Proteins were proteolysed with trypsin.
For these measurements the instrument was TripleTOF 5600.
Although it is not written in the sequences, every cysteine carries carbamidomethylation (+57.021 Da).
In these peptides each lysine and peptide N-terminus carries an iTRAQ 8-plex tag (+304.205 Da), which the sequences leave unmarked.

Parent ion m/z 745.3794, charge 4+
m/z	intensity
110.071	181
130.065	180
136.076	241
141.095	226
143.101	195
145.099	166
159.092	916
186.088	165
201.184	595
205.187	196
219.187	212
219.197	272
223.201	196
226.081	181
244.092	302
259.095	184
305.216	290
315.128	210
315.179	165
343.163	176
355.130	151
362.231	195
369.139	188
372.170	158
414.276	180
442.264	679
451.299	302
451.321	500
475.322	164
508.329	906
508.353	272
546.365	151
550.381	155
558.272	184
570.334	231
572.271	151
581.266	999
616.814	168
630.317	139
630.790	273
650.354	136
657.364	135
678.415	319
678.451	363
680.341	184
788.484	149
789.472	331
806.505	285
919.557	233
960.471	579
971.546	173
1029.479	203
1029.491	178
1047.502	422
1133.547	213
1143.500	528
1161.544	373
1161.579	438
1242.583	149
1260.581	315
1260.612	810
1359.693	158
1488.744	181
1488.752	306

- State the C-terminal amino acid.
  Residue: lysine (K).

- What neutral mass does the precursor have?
  Mass (neutral) 2977.488 Da, computed as (m/z − 1.00728) × 4.

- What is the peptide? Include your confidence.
  #1 HQSSTDSNVVEWANEALQGLGK - 99%

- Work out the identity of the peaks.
  581.266 is b8^2, 159.092 is imm(W), 1260.612 is b9, 442.264 is b1, 960.471 is b6, 451.321 is y1, 1161.579 is y19^2, 1047.502 is b7, 1161.544 is b8, 678.451 is y4, 789.472 is y5-17, 244.092 is internal-NE, 806.505 is y5, 570.334 is b2, 1133.547 is a8, 315.128 is internal-ANE, 680.341 is b10^2, 110.071 is imm(H), 226.081 is internal-NE-18, 1488.744 is b11, 414.276 is a1, 1029.491 is b7-18, 186.088 is internal-AN, 1359.693 is b10, 372.170 is internal-WAN, 572.271 is b8-18^2, 1242.583 is b9-18, 657.364 is b3